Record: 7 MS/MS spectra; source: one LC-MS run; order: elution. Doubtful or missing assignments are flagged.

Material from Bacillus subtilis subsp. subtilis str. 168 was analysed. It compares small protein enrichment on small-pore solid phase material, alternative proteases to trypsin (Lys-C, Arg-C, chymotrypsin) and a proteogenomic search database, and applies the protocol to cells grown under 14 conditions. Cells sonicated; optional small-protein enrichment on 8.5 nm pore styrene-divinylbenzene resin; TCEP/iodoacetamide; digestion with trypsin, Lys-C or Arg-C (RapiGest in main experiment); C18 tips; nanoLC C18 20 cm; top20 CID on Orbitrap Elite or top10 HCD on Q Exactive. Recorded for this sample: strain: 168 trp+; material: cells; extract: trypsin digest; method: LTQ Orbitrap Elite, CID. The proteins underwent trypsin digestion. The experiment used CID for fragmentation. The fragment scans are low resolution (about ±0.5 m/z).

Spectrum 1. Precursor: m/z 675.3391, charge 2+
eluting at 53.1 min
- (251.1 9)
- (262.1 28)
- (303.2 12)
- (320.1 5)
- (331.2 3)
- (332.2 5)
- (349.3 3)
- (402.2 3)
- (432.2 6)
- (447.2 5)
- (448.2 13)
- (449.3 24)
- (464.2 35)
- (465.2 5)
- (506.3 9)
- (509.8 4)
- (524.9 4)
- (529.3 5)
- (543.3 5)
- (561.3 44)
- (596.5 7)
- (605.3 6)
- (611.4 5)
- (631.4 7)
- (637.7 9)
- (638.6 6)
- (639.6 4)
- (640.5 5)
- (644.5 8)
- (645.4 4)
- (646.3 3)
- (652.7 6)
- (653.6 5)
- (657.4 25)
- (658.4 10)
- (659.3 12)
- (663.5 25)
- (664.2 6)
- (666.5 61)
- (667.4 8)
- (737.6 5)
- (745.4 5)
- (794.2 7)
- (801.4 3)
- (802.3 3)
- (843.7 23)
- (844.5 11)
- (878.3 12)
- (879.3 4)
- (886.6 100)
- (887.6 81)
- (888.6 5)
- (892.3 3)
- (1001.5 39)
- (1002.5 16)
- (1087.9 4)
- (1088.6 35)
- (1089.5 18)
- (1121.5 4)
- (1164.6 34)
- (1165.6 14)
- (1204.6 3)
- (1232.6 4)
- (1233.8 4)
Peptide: (cam)-KYDPLAVEDSR
Est. probability: 0.60
Alternatives: K(cam)YDPLAVEDSR (prob. 0.10); anything else (prob. 0.30)
Same sequence; the site is what is uncertain.
Interpreted peaks (first sequence):
ion	m/z
y2	262.1
y4	506.3
y5	605.3
y5^2	303.2
y8	886.6
y9	1001.5
y10	1164.6
b2	349.3
b3	464.2
b4	561.3
b6	745.4
b9	1088.6
y6-NH3	659.3
b2-H2O	331.2
b2-NH3	332.2
b3-NH3	447.2
b4-H2O	543.3
b5-NH3	657.4
prec-H2O^2	666.5
b3 isotope	465.2
b5-NH3 isotope	658.4
y9 isotope	1002.5
b9 isotope	1089.5
y10 isotope	1165.6

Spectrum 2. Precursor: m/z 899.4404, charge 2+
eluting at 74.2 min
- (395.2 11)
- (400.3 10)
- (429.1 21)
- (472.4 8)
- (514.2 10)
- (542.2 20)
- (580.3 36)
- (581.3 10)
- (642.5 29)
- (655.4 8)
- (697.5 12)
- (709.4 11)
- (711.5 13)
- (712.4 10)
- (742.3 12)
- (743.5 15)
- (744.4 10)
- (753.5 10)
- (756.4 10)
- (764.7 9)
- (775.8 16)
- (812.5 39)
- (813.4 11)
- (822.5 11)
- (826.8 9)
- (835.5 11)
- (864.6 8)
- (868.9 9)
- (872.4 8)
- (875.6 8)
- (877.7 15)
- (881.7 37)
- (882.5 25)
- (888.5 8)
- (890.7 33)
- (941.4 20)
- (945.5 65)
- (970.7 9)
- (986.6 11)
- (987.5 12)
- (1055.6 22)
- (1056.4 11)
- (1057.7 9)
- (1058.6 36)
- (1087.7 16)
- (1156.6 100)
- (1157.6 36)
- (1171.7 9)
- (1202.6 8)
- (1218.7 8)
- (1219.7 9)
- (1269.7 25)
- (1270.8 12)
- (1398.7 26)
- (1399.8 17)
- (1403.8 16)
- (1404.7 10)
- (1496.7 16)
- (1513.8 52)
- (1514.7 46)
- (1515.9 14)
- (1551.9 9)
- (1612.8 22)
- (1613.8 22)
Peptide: (cam)-KVDEITNETMGQFTK
Est. probability: 0.70
Alternatives: anything else (prob. 0.30)
Interpreted peaks:
ion	m/z
y3	395.2
y5	580.3
y6	711.5
y7	812.5
y8	941.4
y9	1055.6
y10	1156.6
y11	1269.7
y12	1398.7
y13	1513.8
y14	1612.8
b3	400.3
b5	642.5
b6	743.5
b8	986.6
b9	1087.7
b10	1218.7
b12	1403.8
y13-NH3	1496.7
prec-H2O^2	890.7
y5 isotope	581.3
y7 isotope	813.4
y9 isotope	1056.4
y10 isotope	1157.6
y11 isotope	1270.8
y12 isotope	1399.8
b12 isotope	1404.7
y13 isotope	1514.7
y14 isotope	1613.8

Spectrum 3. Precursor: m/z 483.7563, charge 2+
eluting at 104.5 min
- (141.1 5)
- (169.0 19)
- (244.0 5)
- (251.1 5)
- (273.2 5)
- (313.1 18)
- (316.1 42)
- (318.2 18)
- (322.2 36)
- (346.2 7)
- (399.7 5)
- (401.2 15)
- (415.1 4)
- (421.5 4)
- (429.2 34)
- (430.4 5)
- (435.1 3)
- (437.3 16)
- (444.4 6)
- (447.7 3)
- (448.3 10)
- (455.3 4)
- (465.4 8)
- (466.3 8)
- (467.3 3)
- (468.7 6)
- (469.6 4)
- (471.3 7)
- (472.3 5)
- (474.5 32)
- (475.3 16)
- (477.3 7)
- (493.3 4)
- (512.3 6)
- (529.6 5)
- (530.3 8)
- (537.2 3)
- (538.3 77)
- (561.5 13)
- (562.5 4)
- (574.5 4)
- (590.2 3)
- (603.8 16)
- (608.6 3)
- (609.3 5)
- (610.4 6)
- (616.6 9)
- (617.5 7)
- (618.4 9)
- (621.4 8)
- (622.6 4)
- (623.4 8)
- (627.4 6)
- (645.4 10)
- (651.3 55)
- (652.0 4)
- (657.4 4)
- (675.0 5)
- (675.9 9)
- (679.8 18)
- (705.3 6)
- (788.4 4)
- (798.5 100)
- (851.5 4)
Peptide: (+26)-AAFITDFR
Est. probability: 0.85
Alternatives: anything else (prob. 0.15)
Mods: an acetaldehyde adduct on the N-terminus; Monoisotopic mass: 965.4971 Da; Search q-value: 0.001; Taxon: Bacillus subtilis; Order taken from the database: A1-A2, F7-R8
Interpreted peaks:
ion	m/z
y2	322.2
y3	437.3
y4	538.3
y5	651.3
y6	798.5
y6^2	399.7
b2	169.0
b3	316.1
b4	429.2
b5	530.3
b6	645.4
y7-H2O	851.5
b5-H2O	512.3
b6-H2O	627.4
a2	141.1
a4	401.2
prec-H2O^2	474.5
b4 isotope	430.4

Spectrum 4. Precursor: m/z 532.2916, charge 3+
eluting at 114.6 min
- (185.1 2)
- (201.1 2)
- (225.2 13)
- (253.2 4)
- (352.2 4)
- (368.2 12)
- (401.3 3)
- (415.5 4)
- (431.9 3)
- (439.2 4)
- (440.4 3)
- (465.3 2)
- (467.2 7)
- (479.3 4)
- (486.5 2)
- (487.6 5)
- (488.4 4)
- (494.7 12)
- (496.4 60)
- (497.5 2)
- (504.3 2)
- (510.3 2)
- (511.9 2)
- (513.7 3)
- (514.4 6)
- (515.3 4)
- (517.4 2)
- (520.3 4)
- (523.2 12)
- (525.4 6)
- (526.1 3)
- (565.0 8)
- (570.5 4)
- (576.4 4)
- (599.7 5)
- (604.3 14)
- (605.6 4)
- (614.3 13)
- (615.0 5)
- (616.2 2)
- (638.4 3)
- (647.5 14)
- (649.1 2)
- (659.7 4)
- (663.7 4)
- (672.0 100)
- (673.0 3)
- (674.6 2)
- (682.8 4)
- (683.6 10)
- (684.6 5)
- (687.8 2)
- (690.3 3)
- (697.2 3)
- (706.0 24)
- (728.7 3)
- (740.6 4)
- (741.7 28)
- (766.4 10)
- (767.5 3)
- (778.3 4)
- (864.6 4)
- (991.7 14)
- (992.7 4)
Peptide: (+26)-LLDVHPQGAISFSGK
Est. probability: 0.85
Alternatives: anything else (prob. 0.15)
Mods: an acetaldehyde adduct on the N-terminus; Monoisotopic mass: 1593.8515 Da; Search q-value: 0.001; Taxon: Bacillus subtilis; Order taken from the database: L1-L2, P6-Q7, G8-A9, S11-K15
Interpreted peaks:
ion	m/z
y5	525.4
y6	638.4
y8	766.4
y10	991.7
y10^2	496.4
y11^2	565.0
y12^2	614.3
y13^2	672.0
b2	253.2
b3	368.2
b4	467.2
b5	604.3
b9^2	479.3
b6-H2O	683.6
a2	225.2
b6-H2O isotope	684.6
y8 isotope	767.5
y10 isotope	992.7

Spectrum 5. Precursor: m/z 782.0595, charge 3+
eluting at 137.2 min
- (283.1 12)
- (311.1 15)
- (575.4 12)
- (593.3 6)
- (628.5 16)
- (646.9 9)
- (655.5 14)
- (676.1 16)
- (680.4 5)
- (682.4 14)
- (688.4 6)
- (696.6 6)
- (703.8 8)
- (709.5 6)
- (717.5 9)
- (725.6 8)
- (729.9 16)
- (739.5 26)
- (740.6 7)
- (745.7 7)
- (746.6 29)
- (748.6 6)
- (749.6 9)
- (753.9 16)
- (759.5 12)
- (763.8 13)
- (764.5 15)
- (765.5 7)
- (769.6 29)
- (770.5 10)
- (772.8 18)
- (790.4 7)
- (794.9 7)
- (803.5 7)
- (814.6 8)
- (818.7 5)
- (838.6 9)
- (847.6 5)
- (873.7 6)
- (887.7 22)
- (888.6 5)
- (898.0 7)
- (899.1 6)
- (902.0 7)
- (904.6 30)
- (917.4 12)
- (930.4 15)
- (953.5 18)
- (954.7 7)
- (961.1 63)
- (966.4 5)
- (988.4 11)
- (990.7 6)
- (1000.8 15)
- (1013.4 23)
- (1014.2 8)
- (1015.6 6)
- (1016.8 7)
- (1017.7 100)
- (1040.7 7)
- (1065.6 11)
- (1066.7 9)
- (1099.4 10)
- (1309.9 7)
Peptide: FYIINDELHFVDVPGYGFAK
Est. probability: 0.98
Alternatives: none in contention
Mods: none; Monoisotopic mass: 2343.1576 Da; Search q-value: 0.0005; Taxon: Bacillus subtilis; Order taken from the database: F1-Y2, D6-E7, L8-F10, P14-K20
Interpreted peaks:
ion	m/z
y7	739.5
y9	953.5
y13^2	725.6
y15^2	847.6
y16^2	904.6
y17^2	961.1
y18^2	1017.7
b2	311.1
b10^2	646.9
b11^2	696.6
b12^2	753.9
b13^2	803.5
b6-H2O	748.6
a2	283.1
y8 or y15-H2O^2	838.6
y19^2 or b19^2	1099.4
y7 isotope	740.6
y9 isotope	954.7

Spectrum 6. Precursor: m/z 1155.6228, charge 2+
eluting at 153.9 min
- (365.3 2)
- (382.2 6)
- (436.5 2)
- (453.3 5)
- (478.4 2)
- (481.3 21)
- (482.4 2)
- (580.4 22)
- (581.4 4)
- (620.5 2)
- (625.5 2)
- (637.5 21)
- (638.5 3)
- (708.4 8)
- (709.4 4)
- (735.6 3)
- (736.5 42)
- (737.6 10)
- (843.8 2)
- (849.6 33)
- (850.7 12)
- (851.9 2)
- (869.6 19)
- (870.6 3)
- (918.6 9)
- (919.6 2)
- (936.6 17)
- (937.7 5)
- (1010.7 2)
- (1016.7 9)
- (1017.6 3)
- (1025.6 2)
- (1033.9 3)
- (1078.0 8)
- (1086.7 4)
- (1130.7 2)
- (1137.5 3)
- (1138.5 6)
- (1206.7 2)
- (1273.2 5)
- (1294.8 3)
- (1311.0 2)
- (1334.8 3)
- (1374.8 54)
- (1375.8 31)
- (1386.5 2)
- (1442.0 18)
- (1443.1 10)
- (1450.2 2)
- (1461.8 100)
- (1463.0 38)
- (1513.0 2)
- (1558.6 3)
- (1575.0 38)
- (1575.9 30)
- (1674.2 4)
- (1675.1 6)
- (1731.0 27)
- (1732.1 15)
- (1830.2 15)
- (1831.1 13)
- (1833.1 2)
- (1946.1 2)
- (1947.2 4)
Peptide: (cam)-VPAGVVGVISPFNFPFFLSMK
Est. probability: 0.90
Alternatives: none in contention
Mods: carbamidomethylation on the N-terminus; Monoisotopic mass: 2309.2282 Da; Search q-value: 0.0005; Taxon: Bacillus subtilis; Order taken from the database: P2-V5, P11-F12, P15-F16, S19-K21
Interpreted peaks:
ion	m/z
y3	365.3
y4	478.4
y5	625.5
y7	869.6
y8	1016.7
y9	1130.7
y11	1374.8
y12	1461.8
y13	1575.0
y15	1731.0
y16	1830.2
y20^2	1078.0
b5	481.3
b6	580.4
b7	637.5
b8	736.5
b9	849.6
b10	936.6
b13	1294.8
b14	1442.0
b17	1833.1
b18	1946.1
b7-NH3	620.5
b10-H2O	918.6
a5	453.3
a8	708.4
b5 isotope	482.4
b6 isotope	581.4
b7 isotope	638.5
b8 isotope	737.6
b9 isotope	850.7
y7 isotope	870.6
b10-H2O isotope	919.6
b10 isotope	937.7
y8 isotope	1017.6
y11 isotope	1375.8
b14 isotope	1443.1
y12 isotope	1463.0
y13 isotope	1575.9
y15 isotope	1732.1
y16 isotope	1831.1

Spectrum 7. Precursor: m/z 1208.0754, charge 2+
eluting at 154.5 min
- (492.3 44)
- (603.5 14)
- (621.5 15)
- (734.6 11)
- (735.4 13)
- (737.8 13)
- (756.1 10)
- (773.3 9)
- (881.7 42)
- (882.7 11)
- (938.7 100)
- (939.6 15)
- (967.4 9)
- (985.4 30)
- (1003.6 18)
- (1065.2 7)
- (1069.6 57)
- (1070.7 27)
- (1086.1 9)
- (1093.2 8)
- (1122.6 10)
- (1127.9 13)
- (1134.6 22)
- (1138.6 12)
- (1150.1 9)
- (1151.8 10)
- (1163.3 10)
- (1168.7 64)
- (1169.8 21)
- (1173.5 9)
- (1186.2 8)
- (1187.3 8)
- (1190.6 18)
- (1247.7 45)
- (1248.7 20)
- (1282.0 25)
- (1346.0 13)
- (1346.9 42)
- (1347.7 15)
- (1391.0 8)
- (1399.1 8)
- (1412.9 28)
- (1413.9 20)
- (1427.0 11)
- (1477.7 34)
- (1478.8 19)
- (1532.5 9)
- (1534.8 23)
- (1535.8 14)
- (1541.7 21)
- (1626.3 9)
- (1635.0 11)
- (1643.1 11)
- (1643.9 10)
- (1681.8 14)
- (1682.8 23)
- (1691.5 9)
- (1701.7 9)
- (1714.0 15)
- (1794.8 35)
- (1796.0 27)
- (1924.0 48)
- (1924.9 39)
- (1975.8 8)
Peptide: (cam)-GISEEEATEMIVMGFIEPFTK
Est. probability: 0.70
Alternatives: anything else (prob. 0.30)
Interpreted peaks:
ion	m/z
y4	492.3
y5	621.5
y6	734.6
y7	881.7
y8	938.7
y9	1069.6
y10	1168.7
y11	1282.0
y12	1412.9
y13	1541.7
y14	1643.1
y15	1714.0
b7	773.3
b9	1003.6
b10	1134.6
b11	1247.7
b12	1346.9
b13	1477.7
b14	1534.8
b15	1681.8
b16	1794.8
b17	1924.0
y5-H2O	603.5
b9-H2O	985.4
y7 isotope	882.7
y8 isotope	939.6
y9 isotope	1070.7
y10 isotope	1169.8
b11 isotope	1248.7
b12 isotope	1347.7
y12 isotope	1413.9
b13 isotope	1478.8
b14 isotope	1535.8
b16 isotope	1796.0
b17 isotope	1924.9